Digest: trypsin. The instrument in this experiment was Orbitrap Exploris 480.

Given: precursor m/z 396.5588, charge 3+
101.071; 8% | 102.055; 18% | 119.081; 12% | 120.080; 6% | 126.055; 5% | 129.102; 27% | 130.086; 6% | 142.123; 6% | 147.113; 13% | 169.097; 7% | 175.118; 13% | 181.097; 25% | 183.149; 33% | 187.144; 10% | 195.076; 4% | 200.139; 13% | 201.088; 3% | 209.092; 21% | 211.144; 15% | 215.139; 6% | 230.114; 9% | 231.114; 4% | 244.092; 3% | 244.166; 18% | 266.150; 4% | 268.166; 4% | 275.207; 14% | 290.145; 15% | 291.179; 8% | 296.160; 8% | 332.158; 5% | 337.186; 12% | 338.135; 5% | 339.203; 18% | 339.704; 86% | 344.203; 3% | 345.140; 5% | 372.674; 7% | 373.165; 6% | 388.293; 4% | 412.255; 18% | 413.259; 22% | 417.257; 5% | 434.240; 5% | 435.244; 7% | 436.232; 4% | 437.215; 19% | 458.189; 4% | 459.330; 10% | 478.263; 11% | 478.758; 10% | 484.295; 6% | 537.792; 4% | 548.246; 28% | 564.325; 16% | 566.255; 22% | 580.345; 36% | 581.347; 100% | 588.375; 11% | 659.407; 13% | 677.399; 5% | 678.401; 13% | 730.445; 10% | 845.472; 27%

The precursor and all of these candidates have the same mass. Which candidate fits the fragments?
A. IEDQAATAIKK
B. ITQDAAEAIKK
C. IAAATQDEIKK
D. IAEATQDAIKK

Answer: B

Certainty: 0.99
Explained peaks: y(1)-H2O at 129.10, y(8) at 845.47, E immonium at 102.06, y(2) at 275.21, y(1) at 147.11, y(6) at 659.41, y(5) at 588.38, y(9)-H2O^2 at 478.26, y(4) at 459.33, y(7) at 730.45, y(9)-NH3^2 at 478.76, a(2) at 187.14, Q immonium at 101.07, b(2) at 215.14, y(1)-NH3 at 130.09, y(10)^2 at 537.79, y(3) at 388.29